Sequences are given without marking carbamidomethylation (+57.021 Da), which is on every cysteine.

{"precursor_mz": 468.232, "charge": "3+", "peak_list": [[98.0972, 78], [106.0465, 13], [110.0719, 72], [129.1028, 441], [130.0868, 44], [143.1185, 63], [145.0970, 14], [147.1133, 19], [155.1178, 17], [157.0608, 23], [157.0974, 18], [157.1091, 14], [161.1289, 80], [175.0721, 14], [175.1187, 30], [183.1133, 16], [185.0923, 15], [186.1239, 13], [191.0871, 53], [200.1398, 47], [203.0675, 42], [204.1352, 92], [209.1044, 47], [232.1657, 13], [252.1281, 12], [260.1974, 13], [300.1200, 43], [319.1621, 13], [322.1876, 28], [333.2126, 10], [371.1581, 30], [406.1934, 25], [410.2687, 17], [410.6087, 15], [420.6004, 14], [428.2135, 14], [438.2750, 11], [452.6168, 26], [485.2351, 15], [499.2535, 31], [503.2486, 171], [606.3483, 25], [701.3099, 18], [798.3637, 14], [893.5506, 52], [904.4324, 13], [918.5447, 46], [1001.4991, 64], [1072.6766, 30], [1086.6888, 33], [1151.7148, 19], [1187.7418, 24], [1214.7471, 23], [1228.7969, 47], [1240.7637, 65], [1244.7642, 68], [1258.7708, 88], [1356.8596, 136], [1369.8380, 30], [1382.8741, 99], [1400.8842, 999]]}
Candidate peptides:
#1 SDAKPSDAKPSDGK	99%
Modified residues: none; Calculated mass: 1401.6736 Da; Intensity explained: 28%; Backbone bonds with an ion: 9 of 13; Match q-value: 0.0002; Precursor neutral mass: 1401.674 Da
Peak identities: y1-H2O (129.1028), y1-NH3 (130.0868), y1 (147.1133), a2 (175.0721), y2-H2O (186.1239), b2 (203.0675), y2 (204.1352), y5++ (252.1281), y3 (319.1621), y4 (406.1934), y5-H2O (485.2351), b5 (499.2535), y5 (503.2486), b7 (701.3099), y9 (904.4324), y10 (1001.4991)

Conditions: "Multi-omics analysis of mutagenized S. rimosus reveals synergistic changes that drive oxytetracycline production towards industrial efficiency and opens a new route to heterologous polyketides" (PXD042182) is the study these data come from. The sample was obtained from Streptomyces rimosus subsp. rimosus. The sample: material: cells. Proteolysis was carried out with trypsin. Mass spectrometer used: Q Exactive HF. Note that fragments of known charge are reported as if singly charged.